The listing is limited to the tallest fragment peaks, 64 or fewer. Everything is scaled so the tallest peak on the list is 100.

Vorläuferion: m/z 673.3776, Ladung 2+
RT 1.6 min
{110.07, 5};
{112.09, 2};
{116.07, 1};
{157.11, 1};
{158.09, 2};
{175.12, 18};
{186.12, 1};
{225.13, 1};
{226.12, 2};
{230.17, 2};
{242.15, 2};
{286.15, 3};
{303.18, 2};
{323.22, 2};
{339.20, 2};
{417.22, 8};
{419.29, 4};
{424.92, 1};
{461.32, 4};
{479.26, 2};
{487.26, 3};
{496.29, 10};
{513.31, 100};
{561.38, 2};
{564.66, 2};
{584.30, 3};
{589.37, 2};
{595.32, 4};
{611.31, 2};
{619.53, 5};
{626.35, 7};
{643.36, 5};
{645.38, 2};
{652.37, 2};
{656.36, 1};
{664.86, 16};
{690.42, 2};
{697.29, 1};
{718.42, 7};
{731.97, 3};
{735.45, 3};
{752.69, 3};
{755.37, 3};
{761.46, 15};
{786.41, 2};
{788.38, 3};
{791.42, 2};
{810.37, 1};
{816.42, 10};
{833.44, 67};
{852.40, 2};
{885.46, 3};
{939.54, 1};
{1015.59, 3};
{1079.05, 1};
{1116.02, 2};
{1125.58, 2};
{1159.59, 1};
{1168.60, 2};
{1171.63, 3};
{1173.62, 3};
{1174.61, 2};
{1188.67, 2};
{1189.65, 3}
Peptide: [+304.2071]-RQEDPLQR (95%)
PTMs: a TMTpro tag on the N-terminus
Calculated monoisotopic mass: 1344.7435 Da
Precursor mass error: -2.1 ppm
Share of listed intensity explained: 69%
Cleavages seen: 6 of 7
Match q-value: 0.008
Protein: SRC kinase signaling inhibitor 1 (SRCIN1, Q9C0H9)
Protein positions: 703-710
Measured neutral mass: 1344.741 Da
Identified fragments:
513.31	y4
833.44	b4
175.12	y1
664.86	p-NH3 2+
816.42	b4-NH3
496.29	y4-NH3
417.22	b4 2+
718.42	b3
461.32	b1
1171.63	b7
286.15	y2-NH3
690.42	a3
339.20	int(PLQ)
589.37	b2
242.15	int(LQ)
611.31	y5-NH3
303.18	y2
158.09	y1-NH3
112.09	immonium R-NH3
561.38	a2
157.11	y1-H2O

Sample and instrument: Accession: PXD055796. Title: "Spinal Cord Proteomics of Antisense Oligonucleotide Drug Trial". Sample species: Homo sapiens. Recorded for this sample: run type: fraction series; material: spinal cord tissue; extract: high-pH reversed-phase peptide fraction; fraction: 43. The enzyme used for digestion was trypsin. Recorded with HCD fragmentation (instrument: Orbitrap Astral).